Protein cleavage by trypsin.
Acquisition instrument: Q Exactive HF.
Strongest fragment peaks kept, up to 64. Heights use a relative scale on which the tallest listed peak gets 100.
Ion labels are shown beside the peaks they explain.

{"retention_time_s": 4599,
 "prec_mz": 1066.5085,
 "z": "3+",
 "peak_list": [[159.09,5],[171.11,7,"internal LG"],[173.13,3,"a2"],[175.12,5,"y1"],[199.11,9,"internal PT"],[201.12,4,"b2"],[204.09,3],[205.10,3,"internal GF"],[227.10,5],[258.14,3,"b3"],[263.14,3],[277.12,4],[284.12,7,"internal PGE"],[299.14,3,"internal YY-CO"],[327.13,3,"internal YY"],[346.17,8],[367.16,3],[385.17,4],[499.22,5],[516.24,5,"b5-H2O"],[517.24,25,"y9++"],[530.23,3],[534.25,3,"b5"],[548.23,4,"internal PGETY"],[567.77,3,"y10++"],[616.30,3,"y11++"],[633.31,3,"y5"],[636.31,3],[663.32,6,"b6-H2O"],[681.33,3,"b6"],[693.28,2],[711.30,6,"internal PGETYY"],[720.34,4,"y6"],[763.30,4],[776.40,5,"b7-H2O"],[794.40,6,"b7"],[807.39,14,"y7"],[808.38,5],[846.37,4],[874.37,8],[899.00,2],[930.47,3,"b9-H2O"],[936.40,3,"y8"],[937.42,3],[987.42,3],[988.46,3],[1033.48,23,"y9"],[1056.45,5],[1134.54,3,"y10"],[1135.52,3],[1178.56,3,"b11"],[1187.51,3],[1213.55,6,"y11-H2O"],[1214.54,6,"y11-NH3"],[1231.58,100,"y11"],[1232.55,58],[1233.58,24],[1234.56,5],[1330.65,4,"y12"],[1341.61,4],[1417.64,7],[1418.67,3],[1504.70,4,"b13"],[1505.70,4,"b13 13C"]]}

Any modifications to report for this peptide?
Yes, modified as follows: carbamidomethylation on C26.

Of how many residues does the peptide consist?
Residue count: 28.

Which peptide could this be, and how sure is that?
{"SLGFEFLPGETYYYISVPTPESSGQC[Carbamidomethyl]LR": "99%"}

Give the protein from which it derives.
Ephrin-A4 (EFNA4, P52798), residues 119 to 146.

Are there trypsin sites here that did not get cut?
No.